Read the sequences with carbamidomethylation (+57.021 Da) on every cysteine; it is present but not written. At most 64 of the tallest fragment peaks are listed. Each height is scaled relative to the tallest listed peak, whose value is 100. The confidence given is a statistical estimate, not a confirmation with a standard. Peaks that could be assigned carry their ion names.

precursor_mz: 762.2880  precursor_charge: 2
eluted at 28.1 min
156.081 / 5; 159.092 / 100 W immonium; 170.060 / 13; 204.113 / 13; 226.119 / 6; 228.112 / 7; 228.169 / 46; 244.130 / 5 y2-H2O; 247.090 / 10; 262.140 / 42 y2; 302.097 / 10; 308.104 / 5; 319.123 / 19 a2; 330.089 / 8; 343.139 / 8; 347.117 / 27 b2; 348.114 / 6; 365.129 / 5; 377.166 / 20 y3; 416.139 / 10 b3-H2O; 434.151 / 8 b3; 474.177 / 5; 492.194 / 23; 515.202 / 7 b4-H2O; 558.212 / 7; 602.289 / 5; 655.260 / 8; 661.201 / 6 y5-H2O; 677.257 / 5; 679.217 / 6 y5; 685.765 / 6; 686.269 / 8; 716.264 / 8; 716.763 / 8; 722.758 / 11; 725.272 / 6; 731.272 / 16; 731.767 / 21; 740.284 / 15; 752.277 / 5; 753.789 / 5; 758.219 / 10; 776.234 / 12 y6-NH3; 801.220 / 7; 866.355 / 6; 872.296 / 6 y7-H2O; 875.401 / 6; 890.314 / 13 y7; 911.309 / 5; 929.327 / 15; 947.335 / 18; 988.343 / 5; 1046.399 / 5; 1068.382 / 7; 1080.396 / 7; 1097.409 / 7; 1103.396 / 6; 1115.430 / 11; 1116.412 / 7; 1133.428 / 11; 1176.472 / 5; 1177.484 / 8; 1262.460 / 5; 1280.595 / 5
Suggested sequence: WCSVTPNYDDDK with an aluminium ion in place of three protons (+23.958 Da); the site is not settled - 90%
Taxon: Equus caballus
Neutral mass: 1522.561 Da

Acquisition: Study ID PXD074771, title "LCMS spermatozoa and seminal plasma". Species sampled: Equus caballus. Ejaculates separated into seminal plasma and sperm pellet; proteins digested and analysed by Vanquish nanoLC with Orbitrap Exploris 240 in DDA mode; Sequest HT search against horse UniProt proteome, 1% FDR. The sample: material: spermatozoa (semen pellet). Peptides were produced with trypsin as the protease. Fragment ions were generated by HCD.